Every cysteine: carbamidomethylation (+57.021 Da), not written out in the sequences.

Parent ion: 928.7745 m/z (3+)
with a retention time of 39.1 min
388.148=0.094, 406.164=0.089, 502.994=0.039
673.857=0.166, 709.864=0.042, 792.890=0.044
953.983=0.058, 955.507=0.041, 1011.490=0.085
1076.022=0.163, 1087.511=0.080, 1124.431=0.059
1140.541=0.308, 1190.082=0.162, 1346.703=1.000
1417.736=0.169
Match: EFEVEEDGFADVAPPKEQSFSADLK 90%
Theoretical neutral mass: 2783.2814 Da; Intensity explained: 88%; Bonds covered: 7 of 24; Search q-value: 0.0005; Neutral mass: 2783.302 Da; Residues the ladder does not order: E1-E3, G8-V12, P14-K25
Fragment assignments:
- 1346.703: y12
- 1140.541: y21++
- 1417.736: y13
- 673.857: y12++
- 1076.022: y20++
- 1190.082: y22++
- 388.148: b3-H2O
- 406.164: b3
- 1011.490: y19++
- 953.983: y18++

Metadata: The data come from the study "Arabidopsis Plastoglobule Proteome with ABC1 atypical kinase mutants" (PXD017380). Organism of origin: Arabidopsis thaliana. Experimental condition: strain: Col-0; time: 2.5 weeks growth; medium: soil, 16 hour photoperiod. Enzyme used for proteolysis: trypsin. The peptides were measured on Q Exactive.